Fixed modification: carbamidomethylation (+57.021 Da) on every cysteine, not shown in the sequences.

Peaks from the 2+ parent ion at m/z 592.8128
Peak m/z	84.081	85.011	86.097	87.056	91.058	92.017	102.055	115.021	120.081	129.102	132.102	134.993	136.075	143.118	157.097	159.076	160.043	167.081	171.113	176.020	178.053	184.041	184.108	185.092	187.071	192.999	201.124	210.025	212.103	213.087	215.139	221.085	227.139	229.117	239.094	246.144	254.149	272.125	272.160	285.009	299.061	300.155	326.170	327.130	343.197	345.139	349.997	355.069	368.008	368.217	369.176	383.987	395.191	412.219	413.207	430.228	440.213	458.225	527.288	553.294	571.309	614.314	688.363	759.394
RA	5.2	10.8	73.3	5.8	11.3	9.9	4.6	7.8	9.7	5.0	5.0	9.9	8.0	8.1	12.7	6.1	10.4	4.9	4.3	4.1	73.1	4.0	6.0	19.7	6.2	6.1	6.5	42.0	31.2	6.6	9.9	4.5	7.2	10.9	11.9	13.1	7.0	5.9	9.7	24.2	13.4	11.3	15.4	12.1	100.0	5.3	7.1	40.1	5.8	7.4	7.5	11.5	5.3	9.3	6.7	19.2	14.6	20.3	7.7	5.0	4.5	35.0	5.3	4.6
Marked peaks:
- 132.10: y(1)
- 246.14: y(2)
- 343.20: y(3)
- 430.23: y(4)
- 614.31: y(6)
- 187.07: b(2)
- 300.16: b(3)
- 458.23: b(5)
- 571.31: b(6)
- 229.12: y(2)-NH3
- 326.17: y(3)-NH3
- 412.22: y(4)-H2O
- 413.21: y(4)-NH3
- 440.21: b(5)-H2O
- 553.29: b(6)-H2O
- 159.08: a(2)
- 272.16: a(3)
- 143.12: internal GI-CO
- 157.10: internal SP-CO
- 167.08: internal SP-H2O
- 171.11: internal GI
- 184.11: internal PN-CO
- 185.09: internal SP
- 201.12: internal IS
- 212.10: internal PN
- 215.14: internal LT
- 272.13: internal SPS
- 369.18: internal SPSP
- 86.10: imm L/I
- 87.06: imm N
First choice: ADLTGISPSPNL, probability 99%
Chemical formula: C51H85N13O19 | Precursor mass error: +2.2 ppm | Share of listed intensity explained: 54% | Cleavages seen: 8 of 11 | Protein match: Serpin B12 (SERPINB12, Q96P63) | Protein positions: 328-339 | Neutral mass: 1183.611 Da | Residues whose order the peaks leave open: A1-D2, T4-G5, S7-P8

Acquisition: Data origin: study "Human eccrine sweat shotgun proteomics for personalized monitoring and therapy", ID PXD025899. Source species: Homo sapiens. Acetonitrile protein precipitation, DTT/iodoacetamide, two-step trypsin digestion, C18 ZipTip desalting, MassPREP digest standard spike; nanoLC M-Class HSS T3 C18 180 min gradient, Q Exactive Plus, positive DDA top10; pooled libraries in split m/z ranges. Sample details: material: eccrine sweat; clinical group: healthy. The peptides result from digestion with trypsin. Spectra were acquired on Q Exactive Plus. Where isotope peaks gave a fragment's charge, it was converted to its singly charged m/z.